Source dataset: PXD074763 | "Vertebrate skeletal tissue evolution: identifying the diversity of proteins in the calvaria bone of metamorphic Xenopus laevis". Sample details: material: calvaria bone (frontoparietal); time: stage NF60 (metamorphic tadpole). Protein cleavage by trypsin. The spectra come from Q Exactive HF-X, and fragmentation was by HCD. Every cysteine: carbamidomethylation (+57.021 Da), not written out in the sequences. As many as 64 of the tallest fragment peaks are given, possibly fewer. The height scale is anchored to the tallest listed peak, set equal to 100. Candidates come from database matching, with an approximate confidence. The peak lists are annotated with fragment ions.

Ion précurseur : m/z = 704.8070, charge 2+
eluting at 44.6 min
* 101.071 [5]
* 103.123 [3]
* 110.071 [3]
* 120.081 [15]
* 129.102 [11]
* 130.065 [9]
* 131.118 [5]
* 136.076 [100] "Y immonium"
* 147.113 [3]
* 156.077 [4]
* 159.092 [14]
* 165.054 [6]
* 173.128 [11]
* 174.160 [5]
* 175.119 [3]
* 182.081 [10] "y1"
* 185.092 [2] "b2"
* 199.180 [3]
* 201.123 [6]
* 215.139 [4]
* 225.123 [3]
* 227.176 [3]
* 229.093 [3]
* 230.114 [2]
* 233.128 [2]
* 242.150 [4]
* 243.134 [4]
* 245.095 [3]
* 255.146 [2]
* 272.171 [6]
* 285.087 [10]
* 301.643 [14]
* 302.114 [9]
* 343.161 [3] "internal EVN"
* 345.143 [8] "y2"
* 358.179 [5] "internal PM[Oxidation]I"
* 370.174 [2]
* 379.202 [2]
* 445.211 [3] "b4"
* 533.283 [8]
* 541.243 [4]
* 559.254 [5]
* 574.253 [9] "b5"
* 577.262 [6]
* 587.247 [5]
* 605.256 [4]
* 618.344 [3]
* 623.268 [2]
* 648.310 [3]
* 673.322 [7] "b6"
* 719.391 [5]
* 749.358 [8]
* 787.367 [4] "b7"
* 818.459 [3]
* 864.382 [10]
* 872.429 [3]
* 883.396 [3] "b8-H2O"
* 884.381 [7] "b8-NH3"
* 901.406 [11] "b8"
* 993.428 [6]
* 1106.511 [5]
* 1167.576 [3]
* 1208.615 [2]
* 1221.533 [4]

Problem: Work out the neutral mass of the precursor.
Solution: Neutral mass: 1407.599 Da; formula: (m/z − 1.00728) × 2.

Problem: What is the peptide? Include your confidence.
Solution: SPM[Oxidation]IEVNNYYY
Confidence: 95%

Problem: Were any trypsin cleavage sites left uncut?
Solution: The peptide contains none.

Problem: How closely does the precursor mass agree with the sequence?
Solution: Against the calculated m/z of 704.8081, the error is -1.6 ppm.